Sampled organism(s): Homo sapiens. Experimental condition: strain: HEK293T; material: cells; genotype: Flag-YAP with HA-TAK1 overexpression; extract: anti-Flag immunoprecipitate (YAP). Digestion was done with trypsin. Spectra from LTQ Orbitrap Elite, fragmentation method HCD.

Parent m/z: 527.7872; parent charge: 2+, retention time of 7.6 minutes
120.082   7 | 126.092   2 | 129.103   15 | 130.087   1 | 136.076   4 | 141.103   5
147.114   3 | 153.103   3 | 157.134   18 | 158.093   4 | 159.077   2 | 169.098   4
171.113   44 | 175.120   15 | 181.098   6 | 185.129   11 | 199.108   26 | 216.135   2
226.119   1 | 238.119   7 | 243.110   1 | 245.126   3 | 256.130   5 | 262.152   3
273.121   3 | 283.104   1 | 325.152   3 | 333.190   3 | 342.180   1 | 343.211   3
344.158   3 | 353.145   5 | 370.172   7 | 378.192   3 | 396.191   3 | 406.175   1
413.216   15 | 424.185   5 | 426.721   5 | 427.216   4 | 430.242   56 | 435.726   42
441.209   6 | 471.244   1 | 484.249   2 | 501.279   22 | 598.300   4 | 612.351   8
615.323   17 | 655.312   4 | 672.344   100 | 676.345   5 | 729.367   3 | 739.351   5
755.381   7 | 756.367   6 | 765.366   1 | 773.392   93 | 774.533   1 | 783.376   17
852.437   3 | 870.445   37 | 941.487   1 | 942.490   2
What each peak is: 672.344 -> y7; 773.392 -> y8; 430.242 -> y4; 171.113 -> internal PT-CO; 435.726 -> y9++; 870.445 -> y9; 199.108 -> internal PT; 501.279 -> y5; 157.134 -> a2; 615.323 -> y6; 413.216 -> y4-NH3; 175.120 -> y1; 185.129 -> b2; 370.172 -> internal PTGN; 238.119 -> internal PTG-H2O; 755.381 -> y8-H2O; 756.367 -> y8-NH3; 181.098 -> internal PT-H2O; 441.209 -> internal PTGNA; 256.130 -> internal PTG; 141.103 -> internal AP-CO; 426.721 -> y9-H2O++; 169.098 -> internal AP; 655.312 -> y7-NH3; 598.300 -> y6-NH3; 158.093 -> y1-NH3; 427.216 -> y9-NH3++; 852.437 -> y9-H2O; 344.158 -> internal TGNA; 273.121 -> internal TGN; 262.152 -> y2; 378.192 -> y8-H2O++; 333.190 -> y3; 245.126 -> y2-NH3; 159.077 -> internal TG; 484.249 -> y5-NH3; 243.110 -> internal GNA; 471.244 -> y10++; 941.487 -> y10
Interpretation: LAPTGNAPASR
Chance of being right: 99%
Modified residues: none; Formula: C44H75N15O15; Bond coverage: 10 of 10; Observed mass: 1053.560 Da; Residues the ladder does not order: none